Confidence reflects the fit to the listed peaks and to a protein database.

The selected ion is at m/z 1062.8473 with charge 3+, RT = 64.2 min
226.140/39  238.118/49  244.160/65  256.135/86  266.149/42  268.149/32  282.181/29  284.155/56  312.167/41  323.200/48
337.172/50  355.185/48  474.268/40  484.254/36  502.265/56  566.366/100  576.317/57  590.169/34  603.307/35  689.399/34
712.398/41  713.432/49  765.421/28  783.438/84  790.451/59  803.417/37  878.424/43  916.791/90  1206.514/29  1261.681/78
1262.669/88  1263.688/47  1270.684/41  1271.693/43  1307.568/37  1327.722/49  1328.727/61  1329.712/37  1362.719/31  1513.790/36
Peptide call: [Acetyl]-GQPKAPSVFPLAPC[Carbamidomethyl]C[Carbamidomethyl]GDTPSSTVTLGC[Carbamidomethyl]LVK, 45%; or GQPK[Acetyl]APSVFPLAPC[Carbamidomethyl]C[Carbamidomethyl]GDTPSSTVTLGC[Carbamidomethyl]LVK, 15%; or none of these, 40%
Observed mass: 3185.520 Da
Annotated peaks (first sequence): y12 at 1261.681 | y7 at 790.451 | y5 at 576.317 | y4-NH3 at 502.265 | y6 at 689.399 | y13 at 1362.719

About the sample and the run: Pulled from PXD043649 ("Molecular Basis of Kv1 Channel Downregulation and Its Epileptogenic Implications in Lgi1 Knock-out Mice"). The sample comes from Mus musculus. The digest was prepared with trypsin. Tandem mass spectra were obtained on Q Exactive.